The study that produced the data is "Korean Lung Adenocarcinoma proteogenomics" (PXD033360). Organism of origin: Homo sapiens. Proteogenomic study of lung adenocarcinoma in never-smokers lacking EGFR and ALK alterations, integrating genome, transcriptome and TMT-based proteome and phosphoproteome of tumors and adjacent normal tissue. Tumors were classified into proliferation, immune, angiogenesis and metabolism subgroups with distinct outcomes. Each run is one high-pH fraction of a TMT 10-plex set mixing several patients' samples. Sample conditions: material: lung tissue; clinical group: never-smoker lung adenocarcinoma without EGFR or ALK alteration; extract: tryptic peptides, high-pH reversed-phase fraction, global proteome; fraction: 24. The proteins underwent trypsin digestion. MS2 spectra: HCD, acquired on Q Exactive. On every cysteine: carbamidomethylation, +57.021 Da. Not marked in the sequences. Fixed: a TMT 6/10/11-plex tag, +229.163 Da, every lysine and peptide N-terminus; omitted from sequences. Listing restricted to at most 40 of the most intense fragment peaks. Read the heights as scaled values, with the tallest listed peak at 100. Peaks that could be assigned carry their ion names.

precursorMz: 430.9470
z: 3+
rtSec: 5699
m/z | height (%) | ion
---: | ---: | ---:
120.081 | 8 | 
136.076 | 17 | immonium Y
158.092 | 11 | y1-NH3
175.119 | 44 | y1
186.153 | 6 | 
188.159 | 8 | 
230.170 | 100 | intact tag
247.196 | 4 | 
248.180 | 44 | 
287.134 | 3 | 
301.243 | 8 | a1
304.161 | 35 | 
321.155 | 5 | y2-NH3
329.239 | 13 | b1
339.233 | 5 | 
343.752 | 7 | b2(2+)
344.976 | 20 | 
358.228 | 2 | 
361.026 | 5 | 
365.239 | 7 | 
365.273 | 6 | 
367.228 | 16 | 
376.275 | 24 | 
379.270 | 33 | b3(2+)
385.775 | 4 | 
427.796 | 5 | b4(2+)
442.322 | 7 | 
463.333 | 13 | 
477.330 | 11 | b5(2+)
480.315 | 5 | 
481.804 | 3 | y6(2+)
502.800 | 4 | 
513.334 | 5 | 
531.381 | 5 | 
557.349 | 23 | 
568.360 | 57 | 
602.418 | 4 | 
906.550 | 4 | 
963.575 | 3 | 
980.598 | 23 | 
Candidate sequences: {"VKAPVYR": 0.99}
Modified residues: only the fixed ones | Elemental formula: C55[13C]8H105N13[15N]2O13 | Matched intensity: 42% | Bonds covered: 6 of 6 | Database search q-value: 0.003 | Source protein: Dysferlin (DYSF, O75923) | Residues: 1711-1717 | Taxon: Homo sapiens